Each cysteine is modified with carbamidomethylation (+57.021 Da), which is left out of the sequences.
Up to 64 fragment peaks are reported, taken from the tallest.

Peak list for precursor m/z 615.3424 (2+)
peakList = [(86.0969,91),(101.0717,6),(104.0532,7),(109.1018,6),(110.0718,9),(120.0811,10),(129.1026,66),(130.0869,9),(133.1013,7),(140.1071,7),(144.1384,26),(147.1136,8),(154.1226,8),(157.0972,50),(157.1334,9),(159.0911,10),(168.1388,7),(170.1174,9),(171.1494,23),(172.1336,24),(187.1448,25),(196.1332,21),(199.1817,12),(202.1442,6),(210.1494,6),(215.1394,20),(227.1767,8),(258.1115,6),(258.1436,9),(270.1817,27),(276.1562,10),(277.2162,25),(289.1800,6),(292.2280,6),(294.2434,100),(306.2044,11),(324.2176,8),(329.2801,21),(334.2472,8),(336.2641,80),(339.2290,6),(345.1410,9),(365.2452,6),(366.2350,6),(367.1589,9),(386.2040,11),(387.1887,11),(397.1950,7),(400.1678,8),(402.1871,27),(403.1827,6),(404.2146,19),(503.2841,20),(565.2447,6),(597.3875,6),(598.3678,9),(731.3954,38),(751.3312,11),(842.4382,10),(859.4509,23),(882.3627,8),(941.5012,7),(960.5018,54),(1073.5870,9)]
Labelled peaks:
- y1 +K, 147.1136
- y2 +E, 276.1562
- y3 +Q, 404.2146
- y4 +V, 503.2841
- y6 +DL, 731.3954
- y7 +Q, 859.4509
- y8 +T, 960.5018
- y9 +L, 1073.5870
- b1 +[Carbamyl]-L, 157.0972
- b2 +L, 270.1817
- y1-NH3, 130.0869
- y2-H2O, 258.1436
- y3-H2O, 386.2040
- y3-NH3, 387.1887
- a1, 129.1026
- internal LT-CO, 187.1448
- internal LT, 215.1394
- internal QE, 258.1115
- internal TQD, 345.1410
- imm. L/I, 86.0969
- imm. Q, 101.0717
What it could be: {"[Carbamyl]-LLTQDLVQEK": 0.50, "[Carbamyl]-LITQDLVQEK": 0.50}
Mass alone cannot separate the I and L versions.
Neutral mass: 1228.670 Da

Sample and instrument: The analysed material came from Homo sapiens. Recorded for this sample: strain: U2OS; treatment: hydroxyurea; time: 2 h; extract: His10-SUMO-2 conjugate purification (denaturing). Peptides were generated by digestion with trypsin. Fragmentation: HCD.